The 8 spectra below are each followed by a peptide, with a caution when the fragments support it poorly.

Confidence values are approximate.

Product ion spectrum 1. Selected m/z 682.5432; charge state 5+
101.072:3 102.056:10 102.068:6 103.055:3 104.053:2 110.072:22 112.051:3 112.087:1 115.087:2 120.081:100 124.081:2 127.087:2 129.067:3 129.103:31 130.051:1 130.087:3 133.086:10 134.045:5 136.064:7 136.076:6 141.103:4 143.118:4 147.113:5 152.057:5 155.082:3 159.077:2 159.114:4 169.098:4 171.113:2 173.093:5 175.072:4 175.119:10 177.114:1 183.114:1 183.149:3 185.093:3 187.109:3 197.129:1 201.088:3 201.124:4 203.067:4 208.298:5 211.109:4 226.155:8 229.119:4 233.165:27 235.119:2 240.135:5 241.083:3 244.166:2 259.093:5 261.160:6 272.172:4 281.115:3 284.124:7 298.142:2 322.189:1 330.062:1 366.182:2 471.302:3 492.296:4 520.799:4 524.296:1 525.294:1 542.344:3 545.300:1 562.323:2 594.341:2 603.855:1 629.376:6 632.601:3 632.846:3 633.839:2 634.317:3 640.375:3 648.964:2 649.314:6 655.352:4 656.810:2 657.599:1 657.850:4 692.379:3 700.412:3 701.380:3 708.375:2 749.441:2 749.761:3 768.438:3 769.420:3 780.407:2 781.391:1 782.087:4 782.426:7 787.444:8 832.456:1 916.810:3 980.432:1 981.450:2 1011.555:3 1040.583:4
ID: FLDSVEEEDPKTGLGTSRPKT[Phospho]PGVSASAAKPR isolated at M+1 (toss-up); FLDS[Phospho]VEEEDPKTGLGTSRPKTPGVSASAAKPR isolated at M+1 (long shot); FLDSVEEEDPKTGLGTS[Phospho]RPKTPGVSASAAKPR isolated at M+1 (long shot); FLDSVEEEDPKT[Phospho]GLGTSRPKTPGVSASAAKPR isolated at M+1 (long shot)
Annotation (best match): immonium E = 102.056, immonium R-NH3 = 112.087, immonium F = 120.081, y1+ = 175.119, a2+ = 233.165, b2+ = 261.160, y2+ = 272.172, y4+ = 471.302, y11++ = 520.799, y5+ = 542.344, y12-H3PO4++ = 562.323, y6+ = 629.376, y7+ = 700.412, y8-H2O+ = 769.420, y23+++ = 782.087, y23+++ isotope = 782.426, y8+ = 787.444, y11+ = 1040.583

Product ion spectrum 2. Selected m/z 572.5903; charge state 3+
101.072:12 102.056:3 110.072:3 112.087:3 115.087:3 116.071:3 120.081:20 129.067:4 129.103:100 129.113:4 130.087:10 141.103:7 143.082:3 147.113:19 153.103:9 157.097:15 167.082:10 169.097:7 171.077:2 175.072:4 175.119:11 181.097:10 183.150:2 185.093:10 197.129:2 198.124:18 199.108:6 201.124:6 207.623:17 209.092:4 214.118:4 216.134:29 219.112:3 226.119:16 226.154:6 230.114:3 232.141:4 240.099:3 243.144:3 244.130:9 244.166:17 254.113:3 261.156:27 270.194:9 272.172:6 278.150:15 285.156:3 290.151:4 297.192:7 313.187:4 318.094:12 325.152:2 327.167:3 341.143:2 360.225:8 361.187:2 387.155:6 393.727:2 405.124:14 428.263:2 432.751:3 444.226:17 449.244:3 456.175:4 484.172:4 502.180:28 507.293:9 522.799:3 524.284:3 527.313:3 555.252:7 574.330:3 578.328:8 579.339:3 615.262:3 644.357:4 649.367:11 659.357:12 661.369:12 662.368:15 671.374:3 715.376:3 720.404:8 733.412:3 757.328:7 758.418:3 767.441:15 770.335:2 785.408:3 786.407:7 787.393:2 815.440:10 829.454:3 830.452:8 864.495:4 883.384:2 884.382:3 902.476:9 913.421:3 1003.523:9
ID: PSSDDITSGVSKMS[Phospho]PK (near certain)
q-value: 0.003
Residues whose order the peaks leave open: P1-S2, S3-D4, T7-S8, G9-V10, S11-S14
Annotation: y1-H2O+ = 129.103, y1-NH3+ = 130.087, y1+ = 147.113, a2+ = 157.097, b2-H2O+ = 167.082, b2+ = 185.093, y2-H2O+ = 226.154, a3+ = 244.130, y2+ = 244.166, b3-H2O+ = 254.113, y3-H3PO4+ = 313.187, internal SDD = 318.094, b4+ = 387.155, internal SSDD = 405.124, y4-H3PO4+ = 444.226, b5-H2O+ = 484.172, b5+ = 502.180, b6+ = 615.262, y6-H3PO4+ = 659.357, y6+ = 757.328, y7-H3PO4+ = 758.418, y8-H3PO4+ = 815.440, y9-H3PO4+ = 902.476, y8+ = 913.421, y10-H3PO4+ = 1003.523

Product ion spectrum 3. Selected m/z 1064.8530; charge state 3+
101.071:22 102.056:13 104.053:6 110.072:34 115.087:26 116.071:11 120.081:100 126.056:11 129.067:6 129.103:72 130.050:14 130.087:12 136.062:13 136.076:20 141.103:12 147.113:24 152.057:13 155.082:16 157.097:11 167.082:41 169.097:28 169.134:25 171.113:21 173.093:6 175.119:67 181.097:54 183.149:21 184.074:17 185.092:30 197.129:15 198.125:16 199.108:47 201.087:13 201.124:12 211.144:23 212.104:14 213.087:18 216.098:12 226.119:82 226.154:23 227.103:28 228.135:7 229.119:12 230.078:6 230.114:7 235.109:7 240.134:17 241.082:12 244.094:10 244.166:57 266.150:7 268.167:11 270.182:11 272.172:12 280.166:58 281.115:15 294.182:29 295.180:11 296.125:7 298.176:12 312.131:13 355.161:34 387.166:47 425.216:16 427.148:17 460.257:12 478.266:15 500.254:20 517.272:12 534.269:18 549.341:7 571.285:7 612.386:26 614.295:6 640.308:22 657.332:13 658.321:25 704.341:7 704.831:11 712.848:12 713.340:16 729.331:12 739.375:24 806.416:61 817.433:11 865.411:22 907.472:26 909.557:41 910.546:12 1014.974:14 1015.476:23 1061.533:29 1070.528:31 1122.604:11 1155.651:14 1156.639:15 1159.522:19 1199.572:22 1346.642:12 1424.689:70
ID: SSHISQVGS[Phospho]PVPSLPTIPQEYTPVNSSFR isolated at M+1 (very likely)
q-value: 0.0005
Residues whose order the peaks leave open: S1-H3, S5-Q6, G8-V11, P12-I17, P18-Q19, P23-F28
Annotation: immonium Q = 101.071, immonium E = 102.056, immonium H = 110.072, immonium F = 120.081, immonium Y = 136.076, y1+ = 175.119, internal PSL-H2O = 280.166, internal PVP = 294.182, internal PSL = 298.176, b3+ = 312.131, internal PQE = 355.161, b4+ = 425.216, b6+ = 640.308, y12-NH3++ = 704.341, y12++ = 712.848, b7+ = 739.375, y7+ = 806.416, b9-H3PO4+ = 865.411, y8+ = 907.472, y9+ = 1070.528, b11+ = 1159.522, y10+ = 1199.572, y12+ = 1424.689

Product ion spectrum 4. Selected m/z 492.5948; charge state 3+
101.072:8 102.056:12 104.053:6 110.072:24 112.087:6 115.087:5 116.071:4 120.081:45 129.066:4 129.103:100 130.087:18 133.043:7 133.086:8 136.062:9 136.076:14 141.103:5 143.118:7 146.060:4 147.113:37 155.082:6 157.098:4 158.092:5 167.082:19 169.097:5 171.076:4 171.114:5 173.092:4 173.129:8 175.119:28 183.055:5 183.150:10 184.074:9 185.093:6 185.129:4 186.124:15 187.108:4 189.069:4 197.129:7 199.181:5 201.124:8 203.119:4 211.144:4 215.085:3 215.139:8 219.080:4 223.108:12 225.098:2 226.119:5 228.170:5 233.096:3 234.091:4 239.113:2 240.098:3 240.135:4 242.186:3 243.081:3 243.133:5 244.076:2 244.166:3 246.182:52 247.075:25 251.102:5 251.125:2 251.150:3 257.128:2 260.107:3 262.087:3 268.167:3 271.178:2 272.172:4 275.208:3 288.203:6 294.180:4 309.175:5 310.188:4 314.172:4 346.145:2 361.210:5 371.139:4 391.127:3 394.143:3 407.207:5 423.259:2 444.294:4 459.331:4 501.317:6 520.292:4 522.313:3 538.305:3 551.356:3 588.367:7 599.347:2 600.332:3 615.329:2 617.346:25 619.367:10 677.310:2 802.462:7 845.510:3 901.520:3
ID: C[Carbamidomethyl]TELAVGKPITMR (very likely)
Residues whose order the peaks leave open: C1-T2, L4-A5, G7-K8, T11-M12
Annotation: immonium E = 102.056, immonium M = 104.053, immonium R-NH3 = 112.087, a1+ = 133.043, y1-NH3+ = 158.092, y1+ = 175.119, a2+ = 234.091, b2-H2O+ = 244.076, b2+ = 262.087, y5++ = 309.175, b3+ = 391.127, y3+ = 407.207, y4+ = 520.292, y5+ = 617.346, y7+ = 802.462, y8+ = 901.520

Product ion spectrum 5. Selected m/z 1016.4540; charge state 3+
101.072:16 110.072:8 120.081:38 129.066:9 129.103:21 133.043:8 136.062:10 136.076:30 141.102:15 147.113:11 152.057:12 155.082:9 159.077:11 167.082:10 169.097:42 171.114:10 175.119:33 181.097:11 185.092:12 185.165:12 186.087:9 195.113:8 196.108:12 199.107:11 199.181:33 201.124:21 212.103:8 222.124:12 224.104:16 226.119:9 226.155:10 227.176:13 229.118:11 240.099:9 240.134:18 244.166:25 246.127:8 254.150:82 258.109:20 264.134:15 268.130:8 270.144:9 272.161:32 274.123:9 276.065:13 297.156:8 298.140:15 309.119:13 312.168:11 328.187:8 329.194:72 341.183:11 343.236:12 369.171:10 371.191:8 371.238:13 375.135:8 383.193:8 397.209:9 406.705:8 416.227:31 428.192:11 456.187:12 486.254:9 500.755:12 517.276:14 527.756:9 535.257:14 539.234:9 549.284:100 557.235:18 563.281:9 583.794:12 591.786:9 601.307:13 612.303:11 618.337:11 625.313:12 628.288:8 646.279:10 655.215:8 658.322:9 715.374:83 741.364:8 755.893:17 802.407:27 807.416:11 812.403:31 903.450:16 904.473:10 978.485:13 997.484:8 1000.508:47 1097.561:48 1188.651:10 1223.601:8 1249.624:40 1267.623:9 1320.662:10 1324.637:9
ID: ASLVDC[Carbamidomethyl]IC[Carbamidomethyl]TGYQELATS[Phospho]PPTSPTTSPGR isolated at M+1 (very likely); ASLVDC[Carbamidomethyl]IC[Carbamidomethyl]TGYQELAT[Phospho]SPPTSPTTSPGR isolated at M+1 (long shot)
Residues whose order the peaks leave open: A1-S2, V4-D5, C6-S17, P22-T23, P26-G27
Annotation (best match): immonium Q = 101.072, immonium C(cam) = 133.043, immonium Y = 136.076, internal PG = 155.082, b2+ = 159.077, internal SP-H2O = 167.082, internal PT-CO = 171.114, y1+ = 175.119, internal PT-H2O = 181.097, internal SP = 185.092, internal PP = 195.113, internal PT = 199.107, internal SL = 201.124, internal QE-H2O = 240.099, a3+ = 244.166, internal C[Carbamidomethyl]I-CO = 246.127, b3-H2O+ = 254.150, internal QE = 258.109, b3+ = 272.161, internal C[Carbamidomethyl]I = 274.123, internal DC[Carbamidomethyl] = 276.065, y3-NH3+ = 312.168, internal LVD = 328.187, y3+ = 329.194, internal QEL = 371.191, internal VDC[Carbamidomethyl] = 375.135, internal PPTS = 383.193, y4+ = 416.227, b5+ = 486.254, y10++ = 500.755, y5+ = 517.276, y11++ = 549.284, y12-H3PO4++ = 583.794, y7+ = 715.374, b7-H2O+ = 741.364, y8+ = 802.407, y9+ = 903.450, y10+ = 1000.508, y11+ = 1097.561, y13-H3PO4+ = 1267.623

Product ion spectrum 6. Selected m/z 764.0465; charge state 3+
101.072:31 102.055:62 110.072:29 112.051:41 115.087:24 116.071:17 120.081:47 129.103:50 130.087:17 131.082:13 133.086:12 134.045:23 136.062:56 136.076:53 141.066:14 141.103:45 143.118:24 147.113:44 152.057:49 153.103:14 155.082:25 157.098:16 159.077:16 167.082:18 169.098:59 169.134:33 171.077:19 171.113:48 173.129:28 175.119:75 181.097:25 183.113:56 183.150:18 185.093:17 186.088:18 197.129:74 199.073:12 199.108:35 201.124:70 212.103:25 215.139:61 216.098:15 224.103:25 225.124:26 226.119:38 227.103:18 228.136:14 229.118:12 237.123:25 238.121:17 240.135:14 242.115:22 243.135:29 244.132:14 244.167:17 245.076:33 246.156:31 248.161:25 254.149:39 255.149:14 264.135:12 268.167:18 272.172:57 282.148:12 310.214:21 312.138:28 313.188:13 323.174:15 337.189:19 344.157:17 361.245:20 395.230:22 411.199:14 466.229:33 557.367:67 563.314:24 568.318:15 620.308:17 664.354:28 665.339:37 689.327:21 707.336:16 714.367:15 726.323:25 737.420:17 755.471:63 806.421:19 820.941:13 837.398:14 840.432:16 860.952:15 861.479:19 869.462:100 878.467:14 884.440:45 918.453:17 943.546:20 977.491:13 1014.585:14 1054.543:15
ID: ELEPAVS[Phospho]EPGSVASTPTPVITK isolated at M+1 (toss-up); ELEPAVSEPGS[Phospho]VASTPTPVITK isolated at M+1 (long shot)
Annotation (best match): a1+ = 102.055, y2-NH3++ = 116.071, y1-H2O+ = 129.103, y1-NH3+ = 130.087, y1+ = 147.113, a2+ = 215.139, b2-H2O+ = 225.124, b2+ = 243.135, y2+ = 248.161, y3+ = 361.245, y5+ = 557.367, y7+ = 755.471, b8-H3PO4+ = 837.398, y9+ = 943.546, y10+ = 1014.585

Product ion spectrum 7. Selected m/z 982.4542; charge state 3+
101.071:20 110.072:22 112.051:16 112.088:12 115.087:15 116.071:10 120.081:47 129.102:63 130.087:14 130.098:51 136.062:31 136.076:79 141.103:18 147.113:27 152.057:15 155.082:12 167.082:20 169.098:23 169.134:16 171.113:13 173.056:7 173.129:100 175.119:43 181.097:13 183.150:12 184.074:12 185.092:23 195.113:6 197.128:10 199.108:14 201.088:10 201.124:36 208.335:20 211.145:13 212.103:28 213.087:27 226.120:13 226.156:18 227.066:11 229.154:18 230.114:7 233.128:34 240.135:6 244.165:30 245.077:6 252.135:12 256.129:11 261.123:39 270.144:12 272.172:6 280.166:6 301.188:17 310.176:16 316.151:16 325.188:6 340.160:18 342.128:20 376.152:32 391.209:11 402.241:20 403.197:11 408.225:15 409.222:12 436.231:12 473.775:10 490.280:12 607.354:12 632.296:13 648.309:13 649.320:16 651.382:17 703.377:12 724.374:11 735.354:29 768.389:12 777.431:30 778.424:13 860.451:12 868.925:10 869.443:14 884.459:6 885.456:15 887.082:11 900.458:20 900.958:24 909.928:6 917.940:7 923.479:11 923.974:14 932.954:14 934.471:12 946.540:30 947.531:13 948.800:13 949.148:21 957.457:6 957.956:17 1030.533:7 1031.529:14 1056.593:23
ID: TVDPYIEEYPDEPNQPVT[Phospho]PVRDYK isolated at M+1 (likely)
Annotation: immonium Q = 101.071, immonium R-NH3 = 112.088, y1-H2O+ = 129.102, y1-NH3+ = 130.087, immonium Y = 136.076, y1+ = 147.113, a2+ = 173.129, b2+ = 201.124, y2+ = 310.176, b3+ = 316.151, y6+ = 777.431, y15-H3PO4++ = 868.925, y9-H3PO4+ = 1056.593

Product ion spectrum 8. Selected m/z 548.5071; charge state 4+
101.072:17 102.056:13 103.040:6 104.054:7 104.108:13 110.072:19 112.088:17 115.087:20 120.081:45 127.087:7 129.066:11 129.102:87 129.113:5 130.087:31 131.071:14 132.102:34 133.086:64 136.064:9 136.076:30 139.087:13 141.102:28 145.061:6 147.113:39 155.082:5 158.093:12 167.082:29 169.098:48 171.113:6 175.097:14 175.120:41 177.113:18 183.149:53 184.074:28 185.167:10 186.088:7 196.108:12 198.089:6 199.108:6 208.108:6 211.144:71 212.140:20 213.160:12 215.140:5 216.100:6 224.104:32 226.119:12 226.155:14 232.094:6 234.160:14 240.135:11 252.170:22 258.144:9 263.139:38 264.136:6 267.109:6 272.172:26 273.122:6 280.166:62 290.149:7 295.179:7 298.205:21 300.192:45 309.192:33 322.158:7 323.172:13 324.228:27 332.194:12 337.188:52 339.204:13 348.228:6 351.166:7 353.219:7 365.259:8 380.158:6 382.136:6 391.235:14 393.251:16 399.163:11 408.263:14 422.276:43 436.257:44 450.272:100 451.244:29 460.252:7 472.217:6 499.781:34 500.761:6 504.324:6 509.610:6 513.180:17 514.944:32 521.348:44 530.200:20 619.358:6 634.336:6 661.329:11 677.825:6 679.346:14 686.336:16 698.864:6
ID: no confident match

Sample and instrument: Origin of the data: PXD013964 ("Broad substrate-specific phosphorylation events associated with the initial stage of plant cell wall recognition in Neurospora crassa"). Sample from Neurospora crassa. enzyme=trypsin. Note that the instrument was Q Exactive.